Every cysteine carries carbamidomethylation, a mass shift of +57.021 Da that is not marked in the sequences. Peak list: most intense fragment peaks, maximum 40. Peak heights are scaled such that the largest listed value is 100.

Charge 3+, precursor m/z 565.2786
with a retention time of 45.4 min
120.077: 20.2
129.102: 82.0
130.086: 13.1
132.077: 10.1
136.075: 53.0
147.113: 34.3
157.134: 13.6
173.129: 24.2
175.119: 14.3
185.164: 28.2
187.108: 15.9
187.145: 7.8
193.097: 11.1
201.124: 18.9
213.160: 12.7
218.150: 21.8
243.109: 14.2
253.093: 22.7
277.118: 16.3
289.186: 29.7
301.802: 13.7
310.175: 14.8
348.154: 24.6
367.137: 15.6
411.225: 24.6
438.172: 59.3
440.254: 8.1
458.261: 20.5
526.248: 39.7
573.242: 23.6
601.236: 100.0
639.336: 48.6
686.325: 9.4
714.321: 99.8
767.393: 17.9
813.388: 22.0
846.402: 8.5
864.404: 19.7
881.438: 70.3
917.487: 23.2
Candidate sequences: {"DHNAYLVNQLDTYK": "very high, 99%"}
Monoisotopic mass: 1692.8107 Da; Share of listed intensity explained: 73%; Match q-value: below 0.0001; Protein: Ras-GAP domain-containing protein (SMACR_06397, A0A8S8ZC67); Protein positions: 643-656; Organism: Sordaria macrospora; Stretches of unproven order: D1-H2
Assigned peaks: 129.10 y1-H2O | 130.09 y1-NH3 | 136.08 imm(Y) | 147.11 y1 | 185.16 internal-LV-CO | 213.16 internal-LV | 243.11 internal-NQ | 253.09 b2 | 310.18 y2 | 367.14 b3 | 411.23 y3 | 438.17 b4 | 526.25 y4 | 573.24 a5 | 601.24 b5 | 639.34 y5 | 686.33 a6 | 714.32 b6 | 767.39 y6 | 813.39 b7 | 864.40 y7-NH3 | 881.44 y7

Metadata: Taxon: Sordaria macrospora. Experimental condition: strain: R19027 (wild type); genotype: wild type; genome: PRJNA391581; material: mycelium; time: 7 days; medium: BMM liquid medium; method: trypsin digestion, pH 8. Digest: trypsin.